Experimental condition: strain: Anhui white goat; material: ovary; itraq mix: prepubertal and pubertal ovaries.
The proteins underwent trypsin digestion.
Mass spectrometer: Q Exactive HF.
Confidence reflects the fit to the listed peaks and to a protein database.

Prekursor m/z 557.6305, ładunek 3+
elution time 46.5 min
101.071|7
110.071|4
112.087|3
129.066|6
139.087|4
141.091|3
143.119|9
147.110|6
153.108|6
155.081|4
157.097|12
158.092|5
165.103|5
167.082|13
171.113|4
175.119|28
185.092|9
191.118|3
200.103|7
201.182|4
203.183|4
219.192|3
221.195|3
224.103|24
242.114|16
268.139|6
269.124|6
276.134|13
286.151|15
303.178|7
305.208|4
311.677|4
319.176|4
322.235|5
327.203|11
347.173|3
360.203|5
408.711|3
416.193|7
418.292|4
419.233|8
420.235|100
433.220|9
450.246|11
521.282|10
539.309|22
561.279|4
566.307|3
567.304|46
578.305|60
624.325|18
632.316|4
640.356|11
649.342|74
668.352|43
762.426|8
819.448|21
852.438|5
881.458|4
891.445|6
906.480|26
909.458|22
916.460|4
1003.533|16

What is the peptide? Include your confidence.
[+304.2054]-DFTPSGIAGAFQR [99%]

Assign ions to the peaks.
420.24 → b1
649.34 → y6
578.31 → y5
567.30 → b2
668.35 → b3
175.12 → y1
906.48 → y9
224.10 → internal PSG-H2O
909.46 → b6
539.31 → a2
819.45 → y8
1003.53 → y10
242.11 → internal PSG
286.15 → y2-NH3
276.13 → internal FQ
167.08 → internal PS-H2O
157.10 → internal PS-CO
450.25 → y3
640.36 → a3
521.28 → y4
143.12 → internal GI-CO
433.22 → y3-NH3
185.09 → internal PS
762.43 → y7
101.07 → Q immonium
200.10 → internal AGA
303.18 → y2
891.45 → b6-H2O
129.07 → internal AG
158.09 → y1-NH3
852.44 → b5
632.32 → y6-NH3
561.28 → y5-NH3
171.11 → internal GI
112.09 → R-NH3 immonium
347.17 → internal AFQ